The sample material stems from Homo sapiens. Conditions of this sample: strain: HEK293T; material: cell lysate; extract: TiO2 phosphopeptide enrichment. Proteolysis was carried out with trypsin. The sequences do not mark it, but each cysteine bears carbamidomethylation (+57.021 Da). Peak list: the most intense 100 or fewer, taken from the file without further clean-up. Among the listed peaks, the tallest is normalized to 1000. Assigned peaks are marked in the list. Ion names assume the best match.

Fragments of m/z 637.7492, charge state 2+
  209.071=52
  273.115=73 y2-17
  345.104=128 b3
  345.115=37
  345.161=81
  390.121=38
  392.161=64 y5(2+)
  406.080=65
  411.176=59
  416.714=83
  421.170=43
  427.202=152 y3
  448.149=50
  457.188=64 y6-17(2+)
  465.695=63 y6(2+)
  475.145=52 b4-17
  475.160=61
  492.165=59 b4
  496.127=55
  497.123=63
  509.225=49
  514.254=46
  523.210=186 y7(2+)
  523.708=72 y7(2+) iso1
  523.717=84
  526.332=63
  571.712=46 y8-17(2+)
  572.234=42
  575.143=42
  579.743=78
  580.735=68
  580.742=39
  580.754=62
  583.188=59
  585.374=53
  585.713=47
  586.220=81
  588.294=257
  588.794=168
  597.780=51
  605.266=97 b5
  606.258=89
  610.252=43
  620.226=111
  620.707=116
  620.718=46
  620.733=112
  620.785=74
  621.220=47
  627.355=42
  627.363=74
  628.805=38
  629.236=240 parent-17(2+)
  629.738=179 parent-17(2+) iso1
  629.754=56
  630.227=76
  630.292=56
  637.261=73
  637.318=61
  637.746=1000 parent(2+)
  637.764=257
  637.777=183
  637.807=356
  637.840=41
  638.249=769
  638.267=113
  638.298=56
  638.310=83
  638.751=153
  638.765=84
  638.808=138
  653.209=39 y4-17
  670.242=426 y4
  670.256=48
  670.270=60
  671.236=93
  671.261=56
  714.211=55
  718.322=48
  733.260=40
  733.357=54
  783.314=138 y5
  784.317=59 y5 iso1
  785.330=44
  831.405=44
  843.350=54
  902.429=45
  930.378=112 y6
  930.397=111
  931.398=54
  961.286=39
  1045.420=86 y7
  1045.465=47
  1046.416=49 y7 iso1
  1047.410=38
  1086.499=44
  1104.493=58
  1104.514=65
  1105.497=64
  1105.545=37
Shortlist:
1) DNDFIY(ph)HDR, firm, 99%
Modified residues: phosphorylation on Y6
Formula: C52H72N15O21P
Intensity explained: 34%
Cleavages seen: 5 of 8
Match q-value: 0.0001